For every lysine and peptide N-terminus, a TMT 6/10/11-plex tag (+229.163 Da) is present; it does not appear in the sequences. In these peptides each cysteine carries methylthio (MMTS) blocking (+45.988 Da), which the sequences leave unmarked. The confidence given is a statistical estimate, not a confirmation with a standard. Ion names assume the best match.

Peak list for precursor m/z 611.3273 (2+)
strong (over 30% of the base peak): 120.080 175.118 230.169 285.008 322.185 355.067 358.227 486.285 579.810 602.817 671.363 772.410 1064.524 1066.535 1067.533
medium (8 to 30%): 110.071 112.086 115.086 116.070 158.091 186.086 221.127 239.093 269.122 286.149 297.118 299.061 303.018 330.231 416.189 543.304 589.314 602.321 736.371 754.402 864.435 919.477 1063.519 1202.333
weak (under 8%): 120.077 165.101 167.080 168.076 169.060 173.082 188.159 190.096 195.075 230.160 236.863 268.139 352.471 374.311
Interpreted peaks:
imm(R-NH3): 112.086
imm(F): 120.080
y1-NH3: 158.091
y1: 175.118
int. QG: 186.086
tag ion: 230.169
y2-NH3: 286.149
a1: 330.231
b1: 358.227
b2: 486.285
b3: 543.304
p-H2O++: 602.321
p-NH3++: 602.817
b4: 671.363
y6: 736.371
b5-H2O: 754.402
b5: 772.410
y7: 864.435
b6: 919.477
Top candidate: QQGQTFQR
Confidence: very high
Explained intensity: 55%; Species: Rattus norvegicus; Order not fixed by the main ion series: none

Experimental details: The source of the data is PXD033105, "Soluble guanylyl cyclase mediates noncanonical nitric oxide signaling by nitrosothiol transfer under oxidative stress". Organisms in this study: Mus musculus and Rattus norvegicus. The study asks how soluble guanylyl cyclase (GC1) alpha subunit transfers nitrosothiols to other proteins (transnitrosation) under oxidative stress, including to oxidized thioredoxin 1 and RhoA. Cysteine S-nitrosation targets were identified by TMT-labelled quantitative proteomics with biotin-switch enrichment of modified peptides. Protease: trypsin. The mass spectrometer used for acquisition was Q Exactive HF.